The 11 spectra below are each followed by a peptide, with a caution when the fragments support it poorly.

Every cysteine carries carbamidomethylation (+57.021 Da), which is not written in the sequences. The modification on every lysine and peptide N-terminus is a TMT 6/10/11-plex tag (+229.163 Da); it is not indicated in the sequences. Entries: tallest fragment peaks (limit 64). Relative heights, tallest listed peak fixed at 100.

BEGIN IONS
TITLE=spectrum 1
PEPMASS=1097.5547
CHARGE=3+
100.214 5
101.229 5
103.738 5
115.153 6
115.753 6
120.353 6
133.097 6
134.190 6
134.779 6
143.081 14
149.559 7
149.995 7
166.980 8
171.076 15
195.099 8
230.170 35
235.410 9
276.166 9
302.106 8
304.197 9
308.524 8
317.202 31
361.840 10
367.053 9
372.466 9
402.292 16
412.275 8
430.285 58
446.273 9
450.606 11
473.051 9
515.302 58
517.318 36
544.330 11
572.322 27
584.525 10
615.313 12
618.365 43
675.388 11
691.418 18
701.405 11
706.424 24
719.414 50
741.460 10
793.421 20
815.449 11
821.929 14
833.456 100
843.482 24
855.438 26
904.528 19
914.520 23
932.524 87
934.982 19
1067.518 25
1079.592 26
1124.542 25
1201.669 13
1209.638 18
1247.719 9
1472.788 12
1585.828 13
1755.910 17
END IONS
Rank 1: GLDGP[Oxidation]P[Oxidation]GPDGLQGP[Oxidation]P[Oxidation]GP[Oxidation]P[Oxidation]GTTSVAHGFLITR
Match confidence: leaning, 70%
Not ruled out: other - doubtful, 30%
Ion assignments:
  515.302 b3
  230.170 whole tag
  572.322 b4
  855.438 b7
  1067.518 b9
  1124.542 b10
  843.482 y7
  706.424 y6
  914.520 y8
  793.421 y15++
  934.982 y18++
  1755.910 y17
  821.929 y16++
  1201.669 y11
  1585.828 y15
  1472.788 y14
  544.330 a4
  276.166 y2

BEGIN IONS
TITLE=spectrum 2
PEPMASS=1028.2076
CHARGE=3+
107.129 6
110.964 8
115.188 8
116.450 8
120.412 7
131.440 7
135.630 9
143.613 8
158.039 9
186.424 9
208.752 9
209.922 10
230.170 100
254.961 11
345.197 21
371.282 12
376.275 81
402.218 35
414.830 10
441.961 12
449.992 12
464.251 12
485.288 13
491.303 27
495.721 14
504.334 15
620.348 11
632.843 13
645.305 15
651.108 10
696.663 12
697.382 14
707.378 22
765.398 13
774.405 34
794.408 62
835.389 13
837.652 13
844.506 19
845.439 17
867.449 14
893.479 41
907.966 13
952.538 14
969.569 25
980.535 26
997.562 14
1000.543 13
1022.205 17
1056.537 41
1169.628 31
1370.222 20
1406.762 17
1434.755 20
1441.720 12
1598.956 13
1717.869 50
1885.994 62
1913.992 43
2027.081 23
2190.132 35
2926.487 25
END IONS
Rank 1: DGVGRP[Oxidation]GLP[Oxidation]GPP[Oxidation]GP[Oxidation]P[Oxidation]GPVIYVSSEDK
Match confidence: leaning, 65%
Not ruled out: other - doubtful, 35%
Ion assignments:
  230.170 whole tag
  376.275 y1
  1885.994 a18
  794.408 y5
  1717.869 b16
  1913.992 b18
  1056.537 y7
  893.479 y6
  402.218 b2
  2190.132 b20
  774.405 b14++
  1169.628 y8
  491.303 y2
  980.535 b8-NH3
  969.569 a8
  2027.081 b19
  707.378 y4
  345.197 b1
  1434.755 b13
  1406.762 a13
  1022.205 precursor-H2O+++
  997.562 b8
  867.449 b7-NH3
  697.382 b5-NH3
  632.843 b11++
  765.398 b14-H2O++
  907.966 b17++
  620.348 y3

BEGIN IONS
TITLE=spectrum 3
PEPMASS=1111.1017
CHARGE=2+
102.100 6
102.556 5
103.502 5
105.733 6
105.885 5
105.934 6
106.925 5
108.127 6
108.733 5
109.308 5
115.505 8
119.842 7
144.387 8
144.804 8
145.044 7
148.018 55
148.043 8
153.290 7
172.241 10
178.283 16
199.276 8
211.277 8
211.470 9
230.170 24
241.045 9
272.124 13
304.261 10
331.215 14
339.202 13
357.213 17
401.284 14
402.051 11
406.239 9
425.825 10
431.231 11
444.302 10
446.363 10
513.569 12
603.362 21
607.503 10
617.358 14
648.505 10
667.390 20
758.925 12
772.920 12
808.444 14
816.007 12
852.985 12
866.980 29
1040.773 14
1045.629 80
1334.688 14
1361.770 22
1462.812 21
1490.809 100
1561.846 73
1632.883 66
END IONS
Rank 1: TLKEDSTQEAAVLN[Deamidated]GVS
Match confidence: tentative, 40%
Not ruled out: other - tentative, 60%
Ion assignments:
  1490.809 b9
  1045.629 b5
  1561.846 b10
  1632.883 b11
  230.170 whole tag
  1361.770 b8
  1462.812 a9
  331.215 b1
  272.124 int. EAA
  772.920 b10-NH3++
  444.302 b2

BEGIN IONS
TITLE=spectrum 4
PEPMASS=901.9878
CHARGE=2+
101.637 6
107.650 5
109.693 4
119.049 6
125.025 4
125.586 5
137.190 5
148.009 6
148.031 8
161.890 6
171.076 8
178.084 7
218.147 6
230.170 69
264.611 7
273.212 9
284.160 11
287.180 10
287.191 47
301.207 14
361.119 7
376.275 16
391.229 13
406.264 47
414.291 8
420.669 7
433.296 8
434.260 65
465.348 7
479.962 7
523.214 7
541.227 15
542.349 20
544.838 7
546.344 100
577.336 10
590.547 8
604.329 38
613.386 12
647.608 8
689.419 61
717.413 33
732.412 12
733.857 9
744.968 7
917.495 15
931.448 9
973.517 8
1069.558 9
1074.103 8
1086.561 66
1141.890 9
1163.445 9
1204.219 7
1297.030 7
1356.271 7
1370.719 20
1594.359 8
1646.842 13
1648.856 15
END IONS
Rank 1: GFP[Oxidation]GLP[Oxidation]GPSGEP[Oxidation]GK
Match confidence: leaning, 75%
Not ruled out: other - doubtful, 25%
Ion assignments:
  546.344 y3
  230.170 whole tag
  1086.561 y9
  434.260 b2
  689.419 a5
  406.264 a2
  287.191 b1
  604.329 b4
  717.413 b5
  376.275 y1
  541.227 int. P[Oxidation]GPSGE
  732.412 y5
  284.160 int. P[Oxidation]GL
  433.296 y2
  171.076 int. P[Oxidation]G
  973.517 y8

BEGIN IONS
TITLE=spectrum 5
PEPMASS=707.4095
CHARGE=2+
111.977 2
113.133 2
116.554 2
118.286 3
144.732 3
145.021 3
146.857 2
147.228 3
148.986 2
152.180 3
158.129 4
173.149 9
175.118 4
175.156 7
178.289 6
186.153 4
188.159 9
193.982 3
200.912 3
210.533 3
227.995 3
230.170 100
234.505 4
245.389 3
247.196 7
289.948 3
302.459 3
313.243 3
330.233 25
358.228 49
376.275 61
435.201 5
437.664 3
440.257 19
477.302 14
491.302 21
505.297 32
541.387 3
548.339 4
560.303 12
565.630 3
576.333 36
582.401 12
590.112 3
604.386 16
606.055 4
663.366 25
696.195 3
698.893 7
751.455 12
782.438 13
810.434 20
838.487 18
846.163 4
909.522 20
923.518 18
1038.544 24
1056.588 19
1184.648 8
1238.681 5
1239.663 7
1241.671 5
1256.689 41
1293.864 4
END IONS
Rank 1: QFASFIDK
Match confidence: confident, 99%
Modifications: only the fixed ones | Cleavages seen: 7 of 7 | Specificity: one end was not made by the enzyme
Ion assignments:
  230.170 whole tag
  376.275 y1
  358.228 b1
  576.333 b3
  505.297 b2
  330.233 a1
  663.366 b4
  1038.544 b7
  491.302 y2
  909.522 y6
  810.434 b5
  1056.588 y7
  923.518 b6
  838.487 y5
  604.386 y3
  477.302 a2
  782.438 a5
  751.455 y4
  698.893 precursor-NH3++
  548.339 a3

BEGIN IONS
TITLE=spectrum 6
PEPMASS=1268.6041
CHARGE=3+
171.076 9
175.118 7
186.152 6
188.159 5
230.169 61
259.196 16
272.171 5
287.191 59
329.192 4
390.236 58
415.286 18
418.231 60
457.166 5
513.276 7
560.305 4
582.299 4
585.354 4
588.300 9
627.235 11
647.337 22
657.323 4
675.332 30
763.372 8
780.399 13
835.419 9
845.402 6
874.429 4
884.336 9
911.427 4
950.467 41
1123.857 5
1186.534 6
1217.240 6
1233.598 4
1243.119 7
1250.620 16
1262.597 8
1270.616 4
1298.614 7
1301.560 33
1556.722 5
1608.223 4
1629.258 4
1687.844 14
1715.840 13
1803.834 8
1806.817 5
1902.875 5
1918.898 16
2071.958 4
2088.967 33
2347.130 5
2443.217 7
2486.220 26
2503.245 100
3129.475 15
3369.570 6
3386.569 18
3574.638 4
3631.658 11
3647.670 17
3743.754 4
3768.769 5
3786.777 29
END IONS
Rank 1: GMP[Oxidation]GSP[Oxidation]GGP[Oxidation]GNDGKP[Oxidation]GPP[Oxidation]GSQGESGRP[Oxidation]GPP[Oxidation]GPSGPR
Match confidence: tentative, 40%
Not ruled out: other - tentative, 60%
Ion assignments:
  2503.245 y24
  230.169 whole tag
  418.231 b2
  287.191 b1
  390.236 a2
  950.467 y10
  1301.560 b12
  2088.967 y22
  675.332 b5
  2486.220 y24-NH3
  647.337 a5
  415.286 int. GK
  3386.569 y34
  1918.898 y20
  1250.620 y13
  259.196 a1
  3129.475 y31
  1687.844 a14
  780.399 y8
  1715.840 b14
  171.076 int. P[Oxidation]G
  588.300 b4
  1803.834 y19-H2O
  763.372 y8-NH3
  1262.597 precursor-H2O+++
  175.118 y1
  513.276 y5
  1243.119 y24-H2O++
  845.402 b7
  1186.534 b11
  3369.570 y34-NH3
  272.171 y2
  1556.722 y31-NH3++
  457.166 int. P[Oxidation]GNDG
  1233.598 y13-NH3
  657.323 b5-H2O
  585.354 int. GKP[Oxidation]G
  329.192 y3
  560.305 a4
  911.427 y19++
  582.299 y12++

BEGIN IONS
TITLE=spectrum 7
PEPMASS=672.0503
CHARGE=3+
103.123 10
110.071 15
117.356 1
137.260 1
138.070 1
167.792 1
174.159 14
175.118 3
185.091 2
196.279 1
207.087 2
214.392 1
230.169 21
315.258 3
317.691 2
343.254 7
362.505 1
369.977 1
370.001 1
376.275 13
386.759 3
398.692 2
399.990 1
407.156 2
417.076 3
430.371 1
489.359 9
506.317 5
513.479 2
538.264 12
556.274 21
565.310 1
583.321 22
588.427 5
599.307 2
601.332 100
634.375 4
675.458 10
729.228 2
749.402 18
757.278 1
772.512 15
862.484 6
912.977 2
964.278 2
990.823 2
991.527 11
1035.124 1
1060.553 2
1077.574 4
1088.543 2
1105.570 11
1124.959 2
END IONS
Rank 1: IYQDLENHPSVLK
Match confidence: confident, 99%
Modifications: only the fixed ones | Cleavages seen: 12 of 12 | Specificity: one end was not made by the enzyme
Ion assignments:
  230.169 whole tag
  749.402 b4
  110.071 Imm-H
  772.512 y5
  376.275 y1
  1105.570 b7
  991.527 b6
  675.458 y4
  489.359 y2
  343.254 b1
  862.484 b5
  506.317 b2
  588.427 y3
  1077.574 a7
  634.375 b3
  315.258 a1
  386.759 y5++
  1088.543 b7-NH3
  407.156 int. YQD

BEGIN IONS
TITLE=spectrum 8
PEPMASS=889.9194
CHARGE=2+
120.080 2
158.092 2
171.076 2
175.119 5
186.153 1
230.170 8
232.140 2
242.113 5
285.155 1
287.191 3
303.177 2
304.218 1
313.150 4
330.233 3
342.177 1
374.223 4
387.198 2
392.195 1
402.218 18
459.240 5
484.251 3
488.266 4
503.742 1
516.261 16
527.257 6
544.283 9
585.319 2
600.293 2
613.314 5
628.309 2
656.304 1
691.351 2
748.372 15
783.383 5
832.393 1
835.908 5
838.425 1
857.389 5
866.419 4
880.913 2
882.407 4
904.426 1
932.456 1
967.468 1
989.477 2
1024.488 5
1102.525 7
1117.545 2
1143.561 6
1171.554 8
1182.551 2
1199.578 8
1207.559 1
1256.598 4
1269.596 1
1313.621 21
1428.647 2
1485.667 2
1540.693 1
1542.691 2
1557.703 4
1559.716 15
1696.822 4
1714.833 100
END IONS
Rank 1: GDGGPP[Oxidation]GM[Oxidation]TGFP[Oxidation]GAAGR
Match confidence: leaning, 75%
Not ruled out: other - doubtful, 25%
Ion assignments:
  1313.621 y15-CH4SO
  402.218 b2
  516.261 b4
  748.372 y8
  544.283 y6
  1171.554 b11-CH4SO
  230.170 whole tag
  1199.578 y13-CH4SO
  1102.525 y12-CH4SO
  527.257 y6-NH3
  1024.488 b10-CH4SO
  459.240 b3
  783.383 b7
  175.119 y1
  613.314 b5
  242.113 int. P[Oxidation]GA
  488.266 a4
  374.223 a2
  313.150 int. P[Oxidation]GAA
  866.419 b8-CH4SO
  1256.598 y14-CH4SO
  287.191 b1
  880.913 precursor-H2O++
  585.319 a5
  989.477 y11-CH4SO
  158.092 y1-NH3
  691.351 y7
  1428.647 y16-CH4SO
  120.080 Imm-F
  303.177 y3
  232.140 y2
  967.468 b9-CH4SO
  932.456 y10-CH4SO
  832.393 y9-NH3

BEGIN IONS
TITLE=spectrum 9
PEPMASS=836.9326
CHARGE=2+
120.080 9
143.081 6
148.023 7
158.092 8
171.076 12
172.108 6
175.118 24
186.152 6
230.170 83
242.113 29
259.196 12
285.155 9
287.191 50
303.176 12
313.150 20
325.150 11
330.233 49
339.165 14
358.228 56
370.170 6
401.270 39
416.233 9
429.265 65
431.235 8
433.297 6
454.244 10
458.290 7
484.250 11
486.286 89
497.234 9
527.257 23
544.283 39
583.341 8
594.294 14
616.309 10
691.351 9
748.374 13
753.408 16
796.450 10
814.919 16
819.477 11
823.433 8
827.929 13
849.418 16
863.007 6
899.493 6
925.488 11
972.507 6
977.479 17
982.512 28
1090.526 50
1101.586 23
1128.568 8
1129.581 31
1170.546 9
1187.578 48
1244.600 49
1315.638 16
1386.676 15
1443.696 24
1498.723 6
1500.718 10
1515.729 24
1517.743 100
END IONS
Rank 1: GAAGPP[Oxidation]GATGFP[Oxidation]GAAGR
Match confidence: leaning, 75%
Not ruled out: other - doubtful, 25%
Ion assignments:
  486.286 b4
  230.170 whole tag
  429.265 b3
  358.228 b2
  1090.526 y12
  287.191 b1
  330.233 a2
  1244.600 y14
  1187.578 y13
  401.270 a3
  544.283 y6
  1129.581 b11
  242.113 int. P[Oxidation]GA
  982.512 b10
  175.118 y1
  1101.586 a11
  527.257 y6-NH3
  313.150 int. P[Oxidation]GAA
  977.479 y11
  849.418 y9
  753.408 b7
  1315.638 y15
  1386.676 y16
  594.294 y13++
  339.165 int. AGPP[Oxidation]
  827.929 precursor-H2O++
  748.374 y8
  171.076 int. P[Oxidation]G
  259.196 a1
  303.176 y3
  925.488 b9
  325.150 int. GPP[Oxidation]G
  691.351 y7
  120.080 Imm-F
  497.234 int. PP[Oxidation]GATG
  1170.546 y13-NH3
  583.341 b5
  431.235 y5
  158.092 y1-NH3
  458.290 a4
  143.081 int. AA
  370.170 int. P[Oxidation]GAAG

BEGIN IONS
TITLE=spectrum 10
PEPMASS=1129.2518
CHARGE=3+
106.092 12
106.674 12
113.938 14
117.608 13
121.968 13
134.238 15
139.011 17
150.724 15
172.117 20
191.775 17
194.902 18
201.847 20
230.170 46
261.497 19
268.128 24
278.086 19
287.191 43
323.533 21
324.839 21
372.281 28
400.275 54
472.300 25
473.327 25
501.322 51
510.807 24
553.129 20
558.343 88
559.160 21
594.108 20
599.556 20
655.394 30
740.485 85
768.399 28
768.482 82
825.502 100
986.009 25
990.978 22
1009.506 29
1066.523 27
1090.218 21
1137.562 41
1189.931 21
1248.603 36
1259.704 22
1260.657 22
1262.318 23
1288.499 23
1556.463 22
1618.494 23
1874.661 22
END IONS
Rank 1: GLTGPIGP[Oxidation]P[Oxidation]GP[Oxidation]AGAP[Oxidation]GDKGEAGPSGPP[Oxidation]GPTGAR
Match confidence: doubtful, 35%
Not ruled out: other - leaning, 65%
Ion assignments:
  825.502 b7
  558.343 b4
  740.485 a6
  768.482 b6
  400.275 b2
  501.322 b3
  230.170 whole tag
  287.191 b1
  1137.562 y13
  1248.603 y14-H2O
  655.394 b5
  1009.506 y11
  768.399 y8
  372.281 a2
  1066.523 y12
  473.327 a3
  268.128 int. GPP[Oxidation]

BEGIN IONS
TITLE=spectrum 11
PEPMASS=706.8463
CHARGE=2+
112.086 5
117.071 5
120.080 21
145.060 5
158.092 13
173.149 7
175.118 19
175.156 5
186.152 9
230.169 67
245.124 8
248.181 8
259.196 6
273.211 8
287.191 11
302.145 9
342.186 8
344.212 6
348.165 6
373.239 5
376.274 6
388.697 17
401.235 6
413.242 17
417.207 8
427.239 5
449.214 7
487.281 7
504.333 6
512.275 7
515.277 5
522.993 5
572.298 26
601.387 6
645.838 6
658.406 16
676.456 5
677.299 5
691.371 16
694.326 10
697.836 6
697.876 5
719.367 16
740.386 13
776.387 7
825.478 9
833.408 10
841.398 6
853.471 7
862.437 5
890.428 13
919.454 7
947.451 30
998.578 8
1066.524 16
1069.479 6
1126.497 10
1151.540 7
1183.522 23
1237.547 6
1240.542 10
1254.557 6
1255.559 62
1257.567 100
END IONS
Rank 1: GGGGGGFGGGGFGSR
Match confidence: confident, 99%
Modifications: only the fixed ones | Cleavages seen: 12 of 14 | Specificity: one end was not made by the enzyme
Ion assignments:
  230.169 whole tag
  947.451 b11
  572.298 b6
  120.080 Imm-F
  175.118 y1
  691.371 a7
  719.367 b7
  158.092 y1-NH3
  890.428 b10
  287.191 b1
  833.408 b9
  1126.497 y14
  694.326 y8
  302.145 y3-NH3
  245.124 y2-NH3
  776.387 b8
  487.281 a5
  1151.540 b13
  449.214 y4-NH3
  919.454 a11
  344.212 b2
  259.196 a1
  1069.479 y13
  697.836 precursor-H2O++
  841.398 y9
  401.235 b3
  677.299 y8-NH3
  373.239 a3
  862.437 a10
  515.277 b5
  112.086 Imm-R-NH3

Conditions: Source organism: Mus musculus. Ex vivo enhanced RNA interactome capture (eRIC) was used to define the RNA-bound proteomes of mouse brain, kidney and liver, comparing UV-crosslinked organ cryosections with non-crosslinked controls and with the total proteome input. Organ cryosections UV-crosslinked (254 nm) or not, lysed, poly(A) RNPs captured on LNA2.T beads and RNase-eluted; SP3 digestion, TMT10plex labelling, high-pH fractionation; nano-LC C18 on Orbitrap Fusion Lumos, positive DDA. Proteins were digested with trypsin. What were the spectra measured on? Orbitrap Fusion Lumos.